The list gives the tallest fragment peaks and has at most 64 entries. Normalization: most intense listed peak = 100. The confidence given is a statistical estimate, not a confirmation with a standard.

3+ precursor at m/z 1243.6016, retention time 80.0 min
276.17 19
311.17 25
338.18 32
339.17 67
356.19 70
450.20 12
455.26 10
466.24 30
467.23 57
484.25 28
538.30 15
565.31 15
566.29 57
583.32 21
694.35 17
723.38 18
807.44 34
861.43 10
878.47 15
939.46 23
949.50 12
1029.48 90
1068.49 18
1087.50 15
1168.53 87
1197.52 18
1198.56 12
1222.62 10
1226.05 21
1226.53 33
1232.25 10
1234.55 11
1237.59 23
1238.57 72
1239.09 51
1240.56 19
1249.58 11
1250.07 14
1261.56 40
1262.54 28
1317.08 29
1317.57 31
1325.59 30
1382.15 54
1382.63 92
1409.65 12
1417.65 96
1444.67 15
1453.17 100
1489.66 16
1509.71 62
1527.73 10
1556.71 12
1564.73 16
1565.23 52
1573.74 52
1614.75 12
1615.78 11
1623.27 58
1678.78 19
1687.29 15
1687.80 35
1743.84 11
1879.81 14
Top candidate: QNLQVQLAALQADYDNLNARYEEESENASLYR
Estimated confidence: almost certain, 99%
Competing matches: n/a
Formula: C159H246N46O58
Calculated mass: 3727.7714 Da
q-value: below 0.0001
Protein match: Paramyosin (DPMN_112278, A0A9D4QQI0)
Location: 249-280
Species: Dreissena polymorpha
Precursor neutral mass: 3727.783 Da
Order not fixed by the main ion series: Q1-N2, Y14-D15, N16-R20, Y21-E22, S25-E26, N27-A28, S29-L30, Y31-R32
Annotated peaks: 338.18 = y2, 538.30 = y4, 723.38 = y6, 939.46 = y8, 1068.49 = y9, 1197.52 = y10, 1489.66 = y12, 1029.48 = y17^2, 1168.53 = y19^2, 1226.05 = y20^2, 1261.56 = y21^2, 1325.59 = y22^2, 1382.15 = y23^2, 1417.65 = y24^2, 1453.17 = y25^2, 1509.71 = y26^2, 1573.74 = y27^2, 1623.27 = y28^2, 1687.29 = y29^2, 1743.84 = y30^2, 356.19 = b3, 484.25 = b4, 583.32 = b5, 1317.08 = y22-NH3^2, 1444.67 = y25-NH3^2, 1564.73 = y27-H2O^2, 1565.23 = y27-NH3^2, 1614.75 = y28-NH3^2, 1678.78 = y29-NH3^2, 339.17 = b3-NH3, 466.24 = b4-H2O, 467.23 = b4-NH3, 565.31 = b5-H2O, 566.29 = b5-NH3, 694.35 = b6-NH3, 807.44 = b7-NH3, 878.47 = b8-NH3, 949.50 = b9-NH3, 1687.80 = b30-NH3^2, 1237.59 = prec-H2O^3, 455.26 = internal NLQV

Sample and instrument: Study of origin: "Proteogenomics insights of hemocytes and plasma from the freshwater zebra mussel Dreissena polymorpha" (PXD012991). Sample: Dreissena polymorpha. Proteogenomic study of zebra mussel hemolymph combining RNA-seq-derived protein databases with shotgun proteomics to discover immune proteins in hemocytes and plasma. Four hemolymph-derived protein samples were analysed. Digest: trypsin. Measurements were performed with Q Exactive as the instrument.